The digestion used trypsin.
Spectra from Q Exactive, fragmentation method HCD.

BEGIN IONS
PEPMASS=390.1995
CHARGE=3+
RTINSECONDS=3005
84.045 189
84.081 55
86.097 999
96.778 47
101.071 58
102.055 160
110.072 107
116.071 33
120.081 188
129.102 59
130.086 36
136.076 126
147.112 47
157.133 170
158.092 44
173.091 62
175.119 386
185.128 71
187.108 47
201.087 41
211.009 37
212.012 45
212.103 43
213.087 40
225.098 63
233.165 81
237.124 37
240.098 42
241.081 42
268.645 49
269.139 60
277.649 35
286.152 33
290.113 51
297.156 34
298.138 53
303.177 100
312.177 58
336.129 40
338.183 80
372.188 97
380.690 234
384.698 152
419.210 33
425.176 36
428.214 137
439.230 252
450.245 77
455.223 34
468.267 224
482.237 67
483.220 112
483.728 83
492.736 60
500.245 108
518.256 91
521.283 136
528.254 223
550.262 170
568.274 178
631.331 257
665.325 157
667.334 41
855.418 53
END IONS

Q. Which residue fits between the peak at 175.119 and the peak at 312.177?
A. The distance between the peaks is 137.058, which fits the residue mass of histidine (H), 137.059.

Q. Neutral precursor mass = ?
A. 1167.577 Da, found by subtracting 1.00728 from the m/z and multiplying the difference by 3.

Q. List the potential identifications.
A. LAESHYGVHR
Probability: 0.99
Could also be: none

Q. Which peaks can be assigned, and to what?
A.
y1 175.12
y2 312.18
y4 468.27
y5 631.33
y6^2+ 384.70
y7 855.42
y7^2+ 428.21
y8^2+ 492.74
y9^2+ 528.25
b2 185.13
y1-NH3 158.09
y7-H2O^2+ 419.21
y8-H2O^2+ 483.73
a2 157.13
int AE-CO 173.09
int AE 201.09
int SH 225.10
int AESH 425.18
E-H2O immonium 84.05
L/I immonium 86.10
E immonium 102.06
H immonium 110.07
Y immonium 136.08

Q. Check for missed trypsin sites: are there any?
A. None.

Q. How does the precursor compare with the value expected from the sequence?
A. Calc. m/z 390.2001, error -1.6 ppm.